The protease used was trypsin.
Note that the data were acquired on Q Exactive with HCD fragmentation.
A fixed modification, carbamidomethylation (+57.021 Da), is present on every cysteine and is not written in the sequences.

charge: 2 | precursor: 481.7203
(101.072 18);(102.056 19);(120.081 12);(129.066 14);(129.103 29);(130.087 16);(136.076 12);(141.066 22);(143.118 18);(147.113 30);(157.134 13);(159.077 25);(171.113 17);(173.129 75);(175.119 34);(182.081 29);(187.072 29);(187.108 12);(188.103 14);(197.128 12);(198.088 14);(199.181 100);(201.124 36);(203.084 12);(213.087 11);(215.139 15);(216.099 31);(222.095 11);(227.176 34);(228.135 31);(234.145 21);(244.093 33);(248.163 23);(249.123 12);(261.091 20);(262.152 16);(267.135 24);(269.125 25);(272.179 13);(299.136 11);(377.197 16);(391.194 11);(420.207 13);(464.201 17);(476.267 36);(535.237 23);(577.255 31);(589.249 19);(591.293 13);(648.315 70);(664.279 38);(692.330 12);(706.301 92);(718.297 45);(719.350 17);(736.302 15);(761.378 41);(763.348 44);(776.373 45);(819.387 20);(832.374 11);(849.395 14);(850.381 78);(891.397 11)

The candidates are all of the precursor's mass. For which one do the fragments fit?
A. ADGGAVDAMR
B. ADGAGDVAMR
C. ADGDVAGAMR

Choice B (ADGAGDVAMR).

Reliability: almost certain, 99%
Peaks accounted for: a2 159.077, y1 175.119, b2 187.072, a3 216.099, b3 244.093, y3 377.197, y4 476.267, y5 591.293, y6 648.315, y7 719.350, y8 776.373, y9 891.397